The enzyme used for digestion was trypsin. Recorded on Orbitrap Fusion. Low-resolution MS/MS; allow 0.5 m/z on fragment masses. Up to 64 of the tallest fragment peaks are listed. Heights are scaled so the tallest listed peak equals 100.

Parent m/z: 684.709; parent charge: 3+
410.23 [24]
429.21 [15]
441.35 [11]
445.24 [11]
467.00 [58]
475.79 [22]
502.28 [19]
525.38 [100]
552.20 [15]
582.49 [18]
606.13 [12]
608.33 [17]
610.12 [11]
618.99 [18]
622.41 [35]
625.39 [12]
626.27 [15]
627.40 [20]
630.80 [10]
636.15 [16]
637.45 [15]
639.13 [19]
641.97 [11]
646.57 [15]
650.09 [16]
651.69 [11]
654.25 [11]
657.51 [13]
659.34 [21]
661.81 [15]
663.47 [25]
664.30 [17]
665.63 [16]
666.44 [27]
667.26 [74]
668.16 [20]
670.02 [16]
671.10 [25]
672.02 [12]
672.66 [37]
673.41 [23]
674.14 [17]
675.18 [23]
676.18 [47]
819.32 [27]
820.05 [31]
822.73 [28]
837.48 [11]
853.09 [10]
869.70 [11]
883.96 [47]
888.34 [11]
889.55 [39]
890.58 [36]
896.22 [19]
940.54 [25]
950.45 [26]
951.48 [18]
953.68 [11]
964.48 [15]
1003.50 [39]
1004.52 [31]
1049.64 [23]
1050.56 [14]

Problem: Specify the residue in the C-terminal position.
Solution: That is lysine (K).

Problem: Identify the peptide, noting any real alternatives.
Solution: HLTDGLLSLVNPIGNVFDK
Confidence: 99%
Also possible: none close

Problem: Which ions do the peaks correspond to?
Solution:
- y5, 622.41
- y8, 889.55
- y9, 1003.50
- y9^2, 502.28
- y11^2, 608.33
- b6, 637.45
- b8, 837.48
- b9, 950.45
- b9^2, 475.79
- b10, 1049.64
- b10^2, 525.38
- b11^2, 582.49
- b12^2, 630.80
- b16^2, 822.73
- b17^2, 896.22
- b18^2, 953.68
- b9-H2O^2 or b4, 467.00
- b9 M+1, 951.48
- y9 M+1, 1004.52
- b10 M+1, 1050.56

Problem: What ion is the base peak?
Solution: m/z 525.38 is labelled b10^2, which refers to the first 10 residues (HLTDGLLSLV), charge 2+.

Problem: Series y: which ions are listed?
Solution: y5, y8, y9 and y11.

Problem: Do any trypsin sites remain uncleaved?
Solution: No, none.

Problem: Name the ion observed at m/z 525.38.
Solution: The ion at m/z 525.38 is b10^2, corresponding to the first 10 residues (HLTDGLLSLV), charge 2+.